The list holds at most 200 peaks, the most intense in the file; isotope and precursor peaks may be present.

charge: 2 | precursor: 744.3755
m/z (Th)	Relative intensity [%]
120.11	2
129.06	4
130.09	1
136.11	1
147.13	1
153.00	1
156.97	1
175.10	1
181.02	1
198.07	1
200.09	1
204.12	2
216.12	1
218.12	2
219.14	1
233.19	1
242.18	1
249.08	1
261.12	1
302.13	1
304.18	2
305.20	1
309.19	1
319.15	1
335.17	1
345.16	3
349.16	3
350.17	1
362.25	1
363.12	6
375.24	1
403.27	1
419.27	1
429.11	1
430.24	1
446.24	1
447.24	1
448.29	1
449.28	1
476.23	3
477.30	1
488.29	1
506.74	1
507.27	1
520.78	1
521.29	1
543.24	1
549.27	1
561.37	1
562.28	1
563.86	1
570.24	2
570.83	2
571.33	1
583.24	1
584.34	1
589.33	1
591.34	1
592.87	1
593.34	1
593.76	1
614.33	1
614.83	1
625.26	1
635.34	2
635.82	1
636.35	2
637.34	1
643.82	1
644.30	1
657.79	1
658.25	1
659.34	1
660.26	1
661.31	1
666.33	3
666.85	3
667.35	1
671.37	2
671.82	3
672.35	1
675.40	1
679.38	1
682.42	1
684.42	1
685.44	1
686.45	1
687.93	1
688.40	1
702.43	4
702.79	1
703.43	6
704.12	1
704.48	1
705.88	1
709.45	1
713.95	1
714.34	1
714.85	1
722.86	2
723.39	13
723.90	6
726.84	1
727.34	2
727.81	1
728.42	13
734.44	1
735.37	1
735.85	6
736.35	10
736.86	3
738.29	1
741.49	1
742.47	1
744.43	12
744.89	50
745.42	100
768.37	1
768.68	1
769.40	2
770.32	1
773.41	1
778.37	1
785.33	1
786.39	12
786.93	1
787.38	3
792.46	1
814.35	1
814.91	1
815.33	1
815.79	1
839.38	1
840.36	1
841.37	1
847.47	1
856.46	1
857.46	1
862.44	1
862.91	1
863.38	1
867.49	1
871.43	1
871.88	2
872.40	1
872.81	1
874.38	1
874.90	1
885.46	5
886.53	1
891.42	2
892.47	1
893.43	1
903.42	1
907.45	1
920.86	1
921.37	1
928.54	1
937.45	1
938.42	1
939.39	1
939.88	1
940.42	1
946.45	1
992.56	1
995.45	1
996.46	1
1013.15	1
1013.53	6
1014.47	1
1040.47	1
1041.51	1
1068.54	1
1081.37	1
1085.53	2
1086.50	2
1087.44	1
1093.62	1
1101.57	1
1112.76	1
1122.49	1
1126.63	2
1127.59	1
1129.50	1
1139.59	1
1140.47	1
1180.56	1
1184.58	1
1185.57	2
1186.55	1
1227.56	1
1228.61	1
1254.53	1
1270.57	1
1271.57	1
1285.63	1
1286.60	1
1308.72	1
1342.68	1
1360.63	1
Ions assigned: 120.11 imm F, 147.13 y1, 156.97 b1, 218.12 y2, 304.18 b2, 349.16 y3, 350.17 y3 M+1, 375.24 a3, 403.27 b3, 614.33 b5-H2O, 666.33 y11++, 735.85 p-H2O++, 736.35 p-NH3++, 741.49 y6, 742.47 y6 M+1, 856.46 y7, 885.46 b7-H2O, 886.53 b7-H2O M+1, 903.42 b7, 1040.47 b8, 1085.53 y9, 1086.50 y9 M+1, 1122.49 b9-NH3, 1139.59 b9, 1184.58 y10, 1270.57 b10
Top hit: (+43.01)-IFVNDDRHVMAK
Estimated probability: 85%
Lower-ranked matches: none of these, 15%
Elemental formula: C64H102N20O19S
Calculated monoisotopic mass: 1486.7351 Da
Precursor mass error: +0.9 ppm
Matched intensity: 12%
Bond coverage: 10 of 11
Source protein: Interleukin enhancer-binding factor 3 (ILF3, Q12906)
Organism: Homo sapiens
Observed mass: 1486.736 Da
Residues the ladder does not order: N4-D5

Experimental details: The origin of the sample is Homo sapiens. Proteins were digested with trypsin. The mass spectrometer used was Orbitrap Fusion Lumos, with HCD as the fragmentation method. MS2 resolution: low (0.5 m/z tolerance).